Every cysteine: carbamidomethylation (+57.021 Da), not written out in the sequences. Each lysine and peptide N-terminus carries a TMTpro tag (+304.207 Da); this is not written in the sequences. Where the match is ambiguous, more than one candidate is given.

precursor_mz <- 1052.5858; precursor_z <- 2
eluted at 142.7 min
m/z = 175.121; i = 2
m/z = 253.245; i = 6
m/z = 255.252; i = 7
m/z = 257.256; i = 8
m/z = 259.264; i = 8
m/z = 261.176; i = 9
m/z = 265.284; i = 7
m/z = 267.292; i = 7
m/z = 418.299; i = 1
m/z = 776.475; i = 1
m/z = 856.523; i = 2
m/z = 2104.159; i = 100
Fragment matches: 175.12 y1; 856.52 y8; 418.30 b1; 776.48 b5; 2104.16 precursor
Candidate sequences:
  IIASSPEMDLPTVSALR | 0.90
PTMs: only the fixed ones
Precursor error: +0.0 ppm
Intensity explained: 67%
Backbone bonds with an ion: 4 of 16
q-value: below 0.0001
Protein match: Pyrroline-5-carboxylate reductase (Pycr2, G3HV63)
Position in protein: 30-46
Protein's organism: Cricetulus griseus

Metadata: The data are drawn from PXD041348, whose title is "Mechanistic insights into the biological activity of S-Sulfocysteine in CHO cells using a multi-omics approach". Species sampled: Cricetulus griseus. Recorded for this sample: run type: fraction series; strain: CHO-K1 GS; material: cells; extract: tryptic peptides, high pH reversed-phase fraction; fraction: fraction 3. Protease used: trypsin. Instrument | timsTOF Pro.